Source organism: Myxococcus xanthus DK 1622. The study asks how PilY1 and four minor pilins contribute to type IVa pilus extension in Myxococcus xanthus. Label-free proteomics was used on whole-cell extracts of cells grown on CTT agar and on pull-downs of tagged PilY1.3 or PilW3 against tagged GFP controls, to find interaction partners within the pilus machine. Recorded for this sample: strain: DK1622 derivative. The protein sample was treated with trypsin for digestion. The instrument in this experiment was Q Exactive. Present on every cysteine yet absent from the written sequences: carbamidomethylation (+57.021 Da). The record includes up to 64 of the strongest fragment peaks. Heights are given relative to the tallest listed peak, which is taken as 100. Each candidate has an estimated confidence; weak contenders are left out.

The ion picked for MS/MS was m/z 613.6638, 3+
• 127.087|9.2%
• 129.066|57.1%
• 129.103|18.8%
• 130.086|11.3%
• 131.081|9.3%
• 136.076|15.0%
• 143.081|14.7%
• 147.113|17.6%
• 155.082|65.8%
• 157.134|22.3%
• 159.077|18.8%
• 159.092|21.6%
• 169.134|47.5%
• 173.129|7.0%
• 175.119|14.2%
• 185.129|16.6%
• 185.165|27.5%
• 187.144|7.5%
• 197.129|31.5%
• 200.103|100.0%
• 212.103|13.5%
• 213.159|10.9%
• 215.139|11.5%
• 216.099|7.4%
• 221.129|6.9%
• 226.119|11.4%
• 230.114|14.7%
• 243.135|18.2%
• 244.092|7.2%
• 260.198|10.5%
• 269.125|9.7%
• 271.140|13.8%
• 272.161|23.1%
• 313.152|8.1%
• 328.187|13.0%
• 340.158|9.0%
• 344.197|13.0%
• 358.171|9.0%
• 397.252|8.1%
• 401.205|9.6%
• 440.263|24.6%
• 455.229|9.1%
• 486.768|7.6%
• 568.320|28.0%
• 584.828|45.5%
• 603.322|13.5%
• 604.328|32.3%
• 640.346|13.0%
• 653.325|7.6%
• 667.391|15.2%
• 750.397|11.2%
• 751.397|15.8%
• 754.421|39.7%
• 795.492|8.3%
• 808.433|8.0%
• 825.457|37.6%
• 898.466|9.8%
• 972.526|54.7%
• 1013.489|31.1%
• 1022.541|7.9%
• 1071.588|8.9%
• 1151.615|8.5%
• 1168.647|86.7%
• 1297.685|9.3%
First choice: GAAASALEPVFASVGNHLK
Posterior probability: 99%
Other candidates: none found
PTMs: none
Calculated monoisotopic mass: 1837.9686 Da
From protein: Adventurous gliding motility protein AgmK (agmK, Q1D2V1)
Taxon: Myxococcus xanthus
Precursor neutral mass: 1837.970 Da
Fragment annotation: y1 (147.113) | y2 (260.198) | y3 (397.252) | y5 (568.320) | y6 (667.391) | y7 (754.421) | y8 (825.457) | y9 (972.526) | y9^2 (486.768) | y10 (1071.588) | y11 (1168.647) | y11^2 (584.828) | y12 (1297.685) | b2 (129.066) | b3 (200.103) | b4 (271.140) | b5 (358.171) | y1-H2O (129.103) | y1-NH3 (130.086) | y8-NH3 (808.433) | y11-NH3 (1151.615) | y12-H2O^2 (640.346) | b5-H2O (340.158) | b8-H2O (653.325) | internal-AS-CO (131.081) | internal-AA (143.081) | internal-AL-CO (157.134) | internal-AS (159.077) | internal-PV-CO (169.134) | internal-AL (185.129) | internal-PV (197.129) | internal-AAS-H2O (212.103) | internal-LE-CO (215.139) | internal-AAS (230.114) | internal-LE (243.135) | internal-SAL (272.161) | internal-PVF (344.197) | internal-SALE (401.205)
Apparently also in the isolation window: VLDFFYPPAR [z=2] - y1 (175.119) | b2 (213.159) | b3 (328.187) | y4 (440.263) | y5 (603.322) | y6 (750.397)